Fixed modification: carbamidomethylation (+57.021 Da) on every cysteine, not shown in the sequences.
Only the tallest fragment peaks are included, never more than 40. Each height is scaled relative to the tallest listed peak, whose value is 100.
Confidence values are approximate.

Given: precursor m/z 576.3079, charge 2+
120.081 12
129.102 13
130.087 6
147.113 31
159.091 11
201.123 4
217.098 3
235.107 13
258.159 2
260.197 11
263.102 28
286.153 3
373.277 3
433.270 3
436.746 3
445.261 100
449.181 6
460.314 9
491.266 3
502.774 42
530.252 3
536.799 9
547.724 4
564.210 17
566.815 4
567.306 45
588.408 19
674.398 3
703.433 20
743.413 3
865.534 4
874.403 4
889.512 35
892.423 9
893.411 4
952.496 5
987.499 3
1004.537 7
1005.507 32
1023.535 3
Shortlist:
  FDWDKSLLK, 0.99
Chemical formula: C55H82N12O15; Backbone bonds with an ion: 8 of 8; Order not fixed by the main ion series: none
What each peak is:
mz,ion
147.113,y1
260.197,y2
373.277,y3
460.314,y4
588.408,y5
703.433,y6
889.512,y7
445.261,y7²⁺
1004.537,y8
502.774,y8²⁺
263.102,b2
449.181,b3
564.210,b4
892.423,b7
1005.507,b8
129.102,y1-H2O
130.087,y1-NH3
436.746,y7-NH3²⁺
874.403,b7-H2O
987.499,b8-H2O
235.107,a2
567.306,precursor-H2O²⁺
201.123,internal-SL
120.081,imm. F
159.091,imm. W

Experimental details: Conditions of this sample: run type: standard. MS2 fragmentation method: HCD. Material: synthetic peptides.